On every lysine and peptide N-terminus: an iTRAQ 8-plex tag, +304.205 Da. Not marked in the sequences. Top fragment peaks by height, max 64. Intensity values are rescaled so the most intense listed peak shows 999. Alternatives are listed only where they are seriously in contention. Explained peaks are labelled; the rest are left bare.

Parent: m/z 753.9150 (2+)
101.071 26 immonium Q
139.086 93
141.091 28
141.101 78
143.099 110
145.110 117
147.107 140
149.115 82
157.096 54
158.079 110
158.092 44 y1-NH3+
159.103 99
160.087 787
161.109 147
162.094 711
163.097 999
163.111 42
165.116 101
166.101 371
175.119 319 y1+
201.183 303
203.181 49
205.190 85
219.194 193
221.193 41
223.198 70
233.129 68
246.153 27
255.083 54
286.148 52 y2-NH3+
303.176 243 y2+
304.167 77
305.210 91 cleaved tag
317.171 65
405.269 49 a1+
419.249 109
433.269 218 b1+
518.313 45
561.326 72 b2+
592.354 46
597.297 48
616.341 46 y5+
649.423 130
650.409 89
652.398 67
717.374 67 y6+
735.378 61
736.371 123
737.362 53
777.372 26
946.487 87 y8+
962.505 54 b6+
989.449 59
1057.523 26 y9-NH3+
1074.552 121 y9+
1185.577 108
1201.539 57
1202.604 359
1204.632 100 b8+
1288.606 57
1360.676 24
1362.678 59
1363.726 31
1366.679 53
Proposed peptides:
#1 QQTQTALEQR	very high
Mods: only the fixed ones; Elemental formula: C55[13C]7H107N20[15N]O22; Error: +3.3 ppm; Explained intensity: 19%; Backbone bonds with an ion: 7 of 9; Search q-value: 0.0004; Residues the ladder does not order: T3-Q4, L7-E8

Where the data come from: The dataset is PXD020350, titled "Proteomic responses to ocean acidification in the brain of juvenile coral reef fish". The analysed material came from Acanthochromis polyacanthus. Sample conditions: material: whole brain; time: juvenile, 5 weeks old; extract: protein, tryptic peptides, SCX fractionated; mixed channels: control and elevated CO2 (short-term, long-term, inter-generational) for sensitive and tolerant parental phenotypes. Cleaved with trypsin. Measured on Q Exactive HF.